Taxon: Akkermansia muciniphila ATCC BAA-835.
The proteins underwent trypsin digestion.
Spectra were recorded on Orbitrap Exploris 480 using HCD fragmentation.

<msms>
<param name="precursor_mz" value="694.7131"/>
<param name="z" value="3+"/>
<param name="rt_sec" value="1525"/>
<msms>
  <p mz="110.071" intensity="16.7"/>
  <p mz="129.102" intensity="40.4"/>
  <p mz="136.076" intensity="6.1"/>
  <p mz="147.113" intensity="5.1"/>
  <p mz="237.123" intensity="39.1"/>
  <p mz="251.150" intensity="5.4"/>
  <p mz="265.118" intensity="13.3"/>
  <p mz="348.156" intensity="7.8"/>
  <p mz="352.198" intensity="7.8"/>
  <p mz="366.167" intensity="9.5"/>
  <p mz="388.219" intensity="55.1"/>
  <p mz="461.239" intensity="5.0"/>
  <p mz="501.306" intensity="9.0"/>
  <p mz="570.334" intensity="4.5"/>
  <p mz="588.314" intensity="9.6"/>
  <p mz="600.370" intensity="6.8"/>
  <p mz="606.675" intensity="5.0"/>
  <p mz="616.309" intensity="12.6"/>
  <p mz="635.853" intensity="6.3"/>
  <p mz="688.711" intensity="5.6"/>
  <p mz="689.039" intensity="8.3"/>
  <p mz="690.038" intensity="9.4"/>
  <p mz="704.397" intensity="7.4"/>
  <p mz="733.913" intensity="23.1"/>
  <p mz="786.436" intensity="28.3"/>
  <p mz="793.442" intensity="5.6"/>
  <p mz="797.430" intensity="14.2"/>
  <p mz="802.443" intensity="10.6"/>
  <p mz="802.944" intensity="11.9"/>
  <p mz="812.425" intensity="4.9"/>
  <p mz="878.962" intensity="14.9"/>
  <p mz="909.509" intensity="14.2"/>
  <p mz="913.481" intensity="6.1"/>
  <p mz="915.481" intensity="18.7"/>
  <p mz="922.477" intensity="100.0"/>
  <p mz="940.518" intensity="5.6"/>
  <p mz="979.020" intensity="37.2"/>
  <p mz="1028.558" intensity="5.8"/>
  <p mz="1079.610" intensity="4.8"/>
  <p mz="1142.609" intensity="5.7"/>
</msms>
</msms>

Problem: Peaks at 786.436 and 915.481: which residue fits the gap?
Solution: A difference of 129.045 is observed; it matches glutamate (E), residue mass 129.043.

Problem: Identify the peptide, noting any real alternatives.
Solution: TYTLHPVKNLEGEVLPGSK (very strong, 99%)

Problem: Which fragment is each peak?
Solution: 147.113 (y1) | 388.219 (y4) | 501.306 (y5) | 600.370 (y6) | 786.436 (y8) | 915.481 (y9) | 1028.558 (y10) | 1142.609 (y11) | 635.853 (y12^2) | 733.913 (y14^2) | 802.443 (y15^2) | 909.509 (y17^2) | 606.675 (y17^3) | 265.118 (b2) | 366.167 (b3) | 616.309 (b5) | 812.425 (b7) | 940.518 (b8) | 129.102 (y1-H2O) | 793.442 (y15-H2O^2) | 348.156 (b3-H2O) | 461.239 (b4-H2O) | 237.123 (a2) | 588.314 (a5) | 688.711 (parent-H2O^3) | 689.039 (parent-NH3^3) | 251.150 (int(LH)) | 352.198 (int(TLH)) | 110.071 (imm H) | 136.076 (imm Y) | 802.944 (y15^2 13C)